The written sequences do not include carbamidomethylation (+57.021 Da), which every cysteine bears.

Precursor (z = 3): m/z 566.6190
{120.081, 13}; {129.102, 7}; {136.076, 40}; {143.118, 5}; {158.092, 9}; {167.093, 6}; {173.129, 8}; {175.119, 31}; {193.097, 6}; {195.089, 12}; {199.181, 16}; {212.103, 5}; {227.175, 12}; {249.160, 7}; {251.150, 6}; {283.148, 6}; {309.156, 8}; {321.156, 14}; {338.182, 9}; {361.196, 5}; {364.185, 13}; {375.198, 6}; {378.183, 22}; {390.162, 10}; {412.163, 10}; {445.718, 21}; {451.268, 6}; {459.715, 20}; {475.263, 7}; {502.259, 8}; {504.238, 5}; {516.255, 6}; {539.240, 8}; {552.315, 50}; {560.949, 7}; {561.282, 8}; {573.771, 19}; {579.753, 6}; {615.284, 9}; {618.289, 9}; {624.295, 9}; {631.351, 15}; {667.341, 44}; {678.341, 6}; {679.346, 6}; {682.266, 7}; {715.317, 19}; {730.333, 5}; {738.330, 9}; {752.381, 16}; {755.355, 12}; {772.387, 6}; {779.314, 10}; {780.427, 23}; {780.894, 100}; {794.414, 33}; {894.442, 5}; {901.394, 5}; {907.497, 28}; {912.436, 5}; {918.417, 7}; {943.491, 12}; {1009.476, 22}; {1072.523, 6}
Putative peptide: HGFRQEYLDTLYR - secure
Modifications: none
Monoisotopic mass: 1696.8322 Da
Explained intensity: 60%
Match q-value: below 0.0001
Protein: Eukaryotic translation initiation factor 3 subunit E (EIF3E, P60228)
Taxon: Homo sapiens
Precursor neutral mass: 1696.835 Da
Peak annotations:
| m/z | ion |
|---|---|
| 120.081 | Imm-F |
| 136.076 | Imm-Y |
| 158.092 | y1-NH3 |
| 167.093 | a2 |
| 175.119 | y1 |
| 195.089 | b2 |
| 321.156 | y2-NH3 |
| 338.182 | y2 |
| 361.196 | internal-GFR |
| 378.183 | b6²⁺ |
| 451.268 | y3 |
| 459.715 | b7²⁺ |
| 516.255 | b8²⁺ |
| 552.315 | y4 |
| 560.949 | p-NH3³⁺ |
| 561.282 | internal-FRQE |
| 573.771 | b9²⁺ |
| 615.284 | b10-H2O²⁺ |
| 624.295 | b10²⁺ |
| 667.341 | y5 |
| 738.330 | b6-NH3 |
| 752.381 | y11²⁺ |
| 755.355 | b6 |
| 772.387 | y12-NH3²⁺ |
| 780.427 | y6 |
| 780.894 | y12²⁺ |
| 901.394 | b7-NH3 |
| 918.417 | b7 |
| 943.491 | y7 |
| 1072.523 | y8 |

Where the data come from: The sample material stems from Homo sapiens. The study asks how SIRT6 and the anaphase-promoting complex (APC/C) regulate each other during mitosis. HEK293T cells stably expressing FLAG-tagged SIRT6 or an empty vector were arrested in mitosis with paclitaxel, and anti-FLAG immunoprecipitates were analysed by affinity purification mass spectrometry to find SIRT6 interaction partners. Conditions of this sample: strain: HEK293T; material: cells; treatment: paclitaxel (mitotic arrest); time: mitosis; medium: DMEM with 10% fetal bovine serum; extract: anti-FLAG immunoprecipitation, in-gel digest. Protease used: trypsin. MS2 spectra: HCD, acquired on Q Exactive HF.